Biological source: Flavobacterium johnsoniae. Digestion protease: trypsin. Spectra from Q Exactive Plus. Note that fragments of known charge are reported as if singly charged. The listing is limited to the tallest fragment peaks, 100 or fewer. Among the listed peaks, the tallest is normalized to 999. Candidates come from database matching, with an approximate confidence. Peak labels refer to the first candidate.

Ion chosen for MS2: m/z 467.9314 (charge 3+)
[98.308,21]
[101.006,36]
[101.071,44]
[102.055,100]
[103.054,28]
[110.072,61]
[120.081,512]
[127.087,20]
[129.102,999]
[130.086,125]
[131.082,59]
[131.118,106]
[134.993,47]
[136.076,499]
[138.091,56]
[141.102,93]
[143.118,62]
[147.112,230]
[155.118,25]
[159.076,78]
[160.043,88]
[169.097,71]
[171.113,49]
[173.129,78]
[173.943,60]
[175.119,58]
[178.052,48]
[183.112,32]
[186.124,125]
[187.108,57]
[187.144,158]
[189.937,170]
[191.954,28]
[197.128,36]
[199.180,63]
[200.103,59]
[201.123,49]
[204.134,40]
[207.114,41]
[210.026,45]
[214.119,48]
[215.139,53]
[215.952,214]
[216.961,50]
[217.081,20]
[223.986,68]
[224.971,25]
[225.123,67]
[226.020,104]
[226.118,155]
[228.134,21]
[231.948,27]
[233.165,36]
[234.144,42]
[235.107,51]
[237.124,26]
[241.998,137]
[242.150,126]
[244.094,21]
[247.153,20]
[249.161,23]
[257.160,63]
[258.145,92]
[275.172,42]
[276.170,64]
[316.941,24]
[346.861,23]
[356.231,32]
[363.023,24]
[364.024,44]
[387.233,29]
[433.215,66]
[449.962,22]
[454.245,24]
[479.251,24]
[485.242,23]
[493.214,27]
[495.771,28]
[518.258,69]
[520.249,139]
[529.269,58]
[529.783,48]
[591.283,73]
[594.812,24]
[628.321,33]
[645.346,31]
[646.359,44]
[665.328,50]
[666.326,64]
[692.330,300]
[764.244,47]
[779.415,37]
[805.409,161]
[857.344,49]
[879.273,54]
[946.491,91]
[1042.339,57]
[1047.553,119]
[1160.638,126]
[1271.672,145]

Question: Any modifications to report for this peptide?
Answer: The answer is yes: carbamidomethylation on K5.

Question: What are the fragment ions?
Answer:
* 175.119 = y1
* 433.215 = y4
* 520.249 = y5
* 591.283 = y6
* 692.330 = y7
* 805.409 = y8
* 495.771 = y9^2
* 1047.553 = y10
* 1160.638 = y11
* 242.150 = b2
* 1271.672 = y12-NH3
* 225.123 = b2-NH3
* 101.071 = imm(Q)

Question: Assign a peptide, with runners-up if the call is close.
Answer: LQLGK(+57.02)ITASSGNR
Confidence: strong, 90%

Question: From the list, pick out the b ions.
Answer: b2.

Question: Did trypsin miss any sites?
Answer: There are none.